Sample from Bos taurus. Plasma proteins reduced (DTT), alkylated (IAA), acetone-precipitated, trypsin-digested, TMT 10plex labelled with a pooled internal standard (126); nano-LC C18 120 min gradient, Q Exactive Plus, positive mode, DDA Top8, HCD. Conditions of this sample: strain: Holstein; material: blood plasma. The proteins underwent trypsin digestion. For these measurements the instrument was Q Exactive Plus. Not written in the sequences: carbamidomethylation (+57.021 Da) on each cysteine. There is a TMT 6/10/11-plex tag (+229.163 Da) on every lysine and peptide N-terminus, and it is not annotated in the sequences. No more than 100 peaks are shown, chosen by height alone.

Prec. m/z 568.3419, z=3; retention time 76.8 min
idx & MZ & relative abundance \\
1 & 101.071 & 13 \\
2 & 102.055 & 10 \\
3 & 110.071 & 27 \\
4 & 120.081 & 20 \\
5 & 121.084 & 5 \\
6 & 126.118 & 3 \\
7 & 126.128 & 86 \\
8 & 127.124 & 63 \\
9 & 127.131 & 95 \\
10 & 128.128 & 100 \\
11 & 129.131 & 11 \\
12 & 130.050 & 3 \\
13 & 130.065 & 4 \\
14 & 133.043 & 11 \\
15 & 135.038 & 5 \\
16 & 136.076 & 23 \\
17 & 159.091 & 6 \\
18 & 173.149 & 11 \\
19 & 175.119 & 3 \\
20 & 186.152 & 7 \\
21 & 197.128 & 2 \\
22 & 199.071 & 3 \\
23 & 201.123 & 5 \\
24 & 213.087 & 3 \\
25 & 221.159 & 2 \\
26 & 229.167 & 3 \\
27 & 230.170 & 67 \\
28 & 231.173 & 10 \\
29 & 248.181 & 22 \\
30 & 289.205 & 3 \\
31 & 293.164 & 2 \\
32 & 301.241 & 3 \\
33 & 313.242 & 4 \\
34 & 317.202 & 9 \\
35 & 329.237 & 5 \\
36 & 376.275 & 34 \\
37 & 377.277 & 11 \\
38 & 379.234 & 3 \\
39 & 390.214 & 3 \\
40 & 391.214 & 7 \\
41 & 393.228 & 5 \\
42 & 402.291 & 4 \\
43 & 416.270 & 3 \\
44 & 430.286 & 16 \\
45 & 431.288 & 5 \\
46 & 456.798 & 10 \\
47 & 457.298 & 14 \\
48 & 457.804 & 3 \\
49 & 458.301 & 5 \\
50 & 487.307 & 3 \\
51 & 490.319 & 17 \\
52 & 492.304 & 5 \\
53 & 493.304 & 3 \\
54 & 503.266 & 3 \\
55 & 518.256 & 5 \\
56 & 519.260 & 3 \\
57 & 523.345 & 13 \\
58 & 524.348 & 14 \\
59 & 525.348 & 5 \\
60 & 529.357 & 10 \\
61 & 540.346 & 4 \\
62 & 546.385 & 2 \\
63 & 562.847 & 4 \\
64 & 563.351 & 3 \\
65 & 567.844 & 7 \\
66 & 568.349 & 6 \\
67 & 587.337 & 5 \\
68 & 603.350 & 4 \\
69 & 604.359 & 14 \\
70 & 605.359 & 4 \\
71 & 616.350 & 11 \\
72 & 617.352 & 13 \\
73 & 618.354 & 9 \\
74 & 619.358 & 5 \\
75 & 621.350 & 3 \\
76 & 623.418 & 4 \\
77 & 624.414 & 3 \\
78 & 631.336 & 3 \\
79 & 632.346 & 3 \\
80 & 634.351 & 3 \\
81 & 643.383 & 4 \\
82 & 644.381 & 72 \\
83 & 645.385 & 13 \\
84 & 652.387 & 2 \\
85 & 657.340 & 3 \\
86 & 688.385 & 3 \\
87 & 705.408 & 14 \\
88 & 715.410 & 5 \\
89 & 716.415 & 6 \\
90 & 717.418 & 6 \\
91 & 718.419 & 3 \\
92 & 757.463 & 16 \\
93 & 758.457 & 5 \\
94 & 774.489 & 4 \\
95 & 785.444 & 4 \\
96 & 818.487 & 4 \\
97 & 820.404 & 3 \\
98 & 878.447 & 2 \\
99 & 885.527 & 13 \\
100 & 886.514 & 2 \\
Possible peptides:
1. SLVDLQLTNNK (very strong, 99%)
Cleavages seen: 10 of 10
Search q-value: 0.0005
Organism: Bos taurus
Order not fixed by the main ion series: none
Ions assigned: 128.128 is reporter, 127.131 is reporter, 126.128 is reporter, 644.381 is b4, 230.170 is cleaved tag, 127.124 is reporter, 376.275 is y1, 490.319 is y2, 757.463 is b5, 430.286 is b2, 705.408 is y4, 604.359 is y3, 885.527 is b6, 645.385 is b4 isotope, 101.071 is imm Q, 129.131 is reporter, 377.277 is y1 isotope, 529.357 is b3, 231.173 is cleaved tag isotope, 317.202 is b1, 587.337 is y3-NH3, 431.288 is b2 isotope, 818.487 is y5, 402.291 is a2, 605.359 is y3 isotope, 688.385 is y4-NH3, 126.118 is reporter, 289.205 is a1